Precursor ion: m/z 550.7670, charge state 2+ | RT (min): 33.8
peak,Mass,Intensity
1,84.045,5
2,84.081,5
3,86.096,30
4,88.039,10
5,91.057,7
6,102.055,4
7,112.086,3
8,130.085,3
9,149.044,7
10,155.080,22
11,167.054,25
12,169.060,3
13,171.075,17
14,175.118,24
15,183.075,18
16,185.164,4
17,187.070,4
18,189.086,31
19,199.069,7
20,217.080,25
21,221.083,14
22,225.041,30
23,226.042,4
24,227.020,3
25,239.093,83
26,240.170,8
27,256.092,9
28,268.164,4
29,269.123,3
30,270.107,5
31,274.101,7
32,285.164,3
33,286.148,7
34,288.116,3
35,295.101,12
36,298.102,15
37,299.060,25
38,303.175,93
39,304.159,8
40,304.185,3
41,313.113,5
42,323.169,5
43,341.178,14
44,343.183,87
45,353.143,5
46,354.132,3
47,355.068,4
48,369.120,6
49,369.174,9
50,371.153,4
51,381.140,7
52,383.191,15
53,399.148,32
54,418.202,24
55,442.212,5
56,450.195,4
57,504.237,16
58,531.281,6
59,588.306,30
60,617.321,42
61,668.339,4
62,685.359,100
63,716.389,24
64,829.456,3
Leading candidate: QADTPGIDQR (confident, 99%)
Molecular formula: C44H73N15O18
Matched intensity: 58%
Backbone bonds with an ion: 6 of 9
Neutral mass: 1099.519 Da
Termini: one end was not made by the enzyme
Matched peaks:
m/z 84.045: imm(Q-NH3)
m/z 86.096: imm(L/I)
m/z 88.039: imm(D)
m/z 112.086: imm(R-NH3)
m/z 155.080: PG internal
m/z 175.118: y1
m/z 183.075: b2-NH3
m/z 187.070: AD internal
m/z 189.086: DT-CO internal
m/z 199.069: DT-H2O internal
m/z 217.080: DT internal
m/z 268.164: PGI internal
m/z 270.107: ADT-H2O internal
m/z 285.164: y2-H2O
m/z 286.148: y2-NH3
m/z 288.116: ADT internal
m/z 298.102: b3-NH3
m/z 303.175: y2
m/z 343.183: y6++
m/z 371.153: DTPG internal
m/z 383.191: PGID internal
m/z 399.148: b4-NH3
m/z 418.202: y3
m/z 442.212: y8-H2O++
m/z 531.281: y4
m/z 588.306: y5
m/z 685.359: y6

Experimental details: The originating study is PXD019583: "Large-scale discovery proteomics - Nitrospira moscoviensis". The sample comes from Nitrospira moscoviensis. Sample details: run type: fraction series; strain: M-1; genome: NZ_CP011801.1; material: cells; medium: NOB mineral salts medium with nitrite; setting: membrane bioreactor, steady state; extract: soluble protein fraction, high pH reversed-phase fractionated; fraction: high pH fraction 1. Proteolysis was carried out with trypsin. Mass spectrometer: Q Exactive.